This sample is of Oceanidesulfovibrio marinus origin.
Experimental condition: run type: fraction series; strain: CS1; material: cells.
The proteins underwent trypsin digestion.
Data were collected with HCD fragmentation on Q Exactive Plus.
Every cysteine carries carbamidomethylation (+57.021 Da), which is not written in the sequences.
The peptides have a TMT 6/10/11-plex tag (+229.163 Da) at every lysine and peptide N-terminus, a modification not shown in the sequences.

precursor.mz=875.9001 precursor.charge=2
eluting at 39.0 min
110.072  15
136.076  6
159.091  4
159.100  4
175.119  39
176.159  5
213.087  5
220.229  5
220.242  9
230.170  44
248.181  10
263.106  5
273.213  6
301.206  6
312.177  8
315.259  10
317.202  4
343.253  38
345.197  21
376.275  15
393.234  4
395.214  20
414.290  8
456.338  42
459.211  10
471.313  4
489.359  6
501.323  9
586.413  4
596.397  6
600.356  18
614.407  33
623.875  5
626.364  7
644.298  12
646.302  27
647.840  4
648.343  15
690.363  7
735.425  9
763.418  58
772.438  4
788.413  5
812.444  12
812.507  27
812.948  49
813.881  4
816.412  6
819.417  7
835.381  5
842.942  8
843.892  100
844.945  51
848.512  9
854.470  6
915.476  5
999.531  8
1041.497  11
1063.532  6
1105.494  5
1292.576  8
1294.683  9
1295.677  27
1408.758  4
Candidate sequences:
* DWDGIVMMDM(ox)HR (confidence 0.98)
PTMs: oxidation on M10
Elemental formula: C71[13C]4H116N19[15N]O22S3
Theoretical neutral mass: 1749.7840 Da
Share of listed intensity explained: 25%
Bond coverage: 7 of 11
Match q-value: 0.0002
Precursor neutral mass: 1749.786 Da
Ions assigned:
- y1, 175.119
- y2, 312.177
- y3, 459.211
- y9, 1105.494
- b1, 345.197
- b3, 646.302
- b5, 816.412
- b6, 915.476
- b9, 1292.576
- y3-CH4SO, 395.214
- y9-CH4SO, 1041.497
- a1, 317.202
- a5, 788.413
- H immonium, 110.072
- W immonium, 159.091
- whole tag, 230.170